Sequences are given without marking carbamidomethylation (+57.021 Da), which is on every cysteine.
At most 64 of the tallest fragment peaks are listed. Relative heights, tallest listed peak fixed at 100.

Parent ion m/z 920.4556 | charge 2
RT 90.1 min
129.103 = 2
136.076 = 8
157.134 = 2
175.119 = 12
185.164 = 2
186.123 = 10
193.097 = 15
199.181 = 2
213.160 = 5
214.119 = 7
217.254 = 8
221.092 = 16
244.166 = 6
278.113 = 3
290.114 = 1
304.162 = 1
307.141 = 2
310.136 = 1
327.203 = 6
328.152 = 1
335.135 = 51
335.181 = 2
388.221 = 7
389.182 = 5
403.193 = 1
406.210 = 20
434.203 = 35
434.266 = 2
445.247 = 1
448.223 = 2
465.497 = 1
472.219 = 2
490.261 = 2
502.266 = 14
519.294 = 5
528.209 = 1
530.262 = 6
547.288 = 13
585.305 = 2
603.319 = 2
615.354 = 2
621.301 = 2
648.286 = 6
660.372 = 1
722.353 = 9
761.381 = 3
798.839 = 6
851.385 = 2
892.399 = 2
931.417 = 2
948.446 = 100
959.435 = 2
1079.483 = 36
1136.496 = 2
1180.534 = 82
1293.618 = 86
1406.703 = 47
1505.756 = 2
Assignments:
y1	175.119
y2	304.162
y4	490.261
y5	621.301
y6	722.353
y7	851.385
y8	948.446
y9	1079.483
y10	1180.534
y11	1293.618
y12	1406.703
y13	1505.756
b2	221.092
b3	335.135
b4	434.203
b5	547.288
b6	660.372
y8-NH3	931.417
b5-NH3	530.262
a2	193.097
a3	307.141
a4	406.210
a5	519.294
VI-CO internal	185.164
NV-CO internal	186.123
VI internal	213.160
NV internal	214.119
YN internal	278.113
NVI internal	327.203
PET internal	328.152
Imm-Y	136.076
Best hit: GYNVIITMPETMSVER
ID confidence: confident
Mods: none; Elemental formula: C79H130N20O26S2; Backbone bonds with an ion: 13 of 15; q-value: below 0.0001; Measured neutral mass: 1838.897 Da; Order not shown by the fragments: G1-Y2, S13-V14

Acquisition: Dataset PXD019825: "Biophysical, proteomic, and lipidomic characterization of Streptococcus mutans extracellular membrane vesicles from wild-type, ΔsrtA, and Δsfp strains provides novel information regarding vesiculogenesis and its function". Sample origin: Streptococcus mutans serotype C. Streptococcus mutans wild type and deletion mutants of sortase A and the 4'-phosphopantetheinyl transferase Sfp were compared. These runs are the proteomes of cytoplasmic membrane preparations from each strain. The design tests how the gene deletions change the membrane proteome. Recorded for this sample: material: cytoplasmic membrane; medium: Terleckyj defined medium; genotype: srtA deletion. The digestion used trypsin. Instrument of acquisition: Q Exactive HF.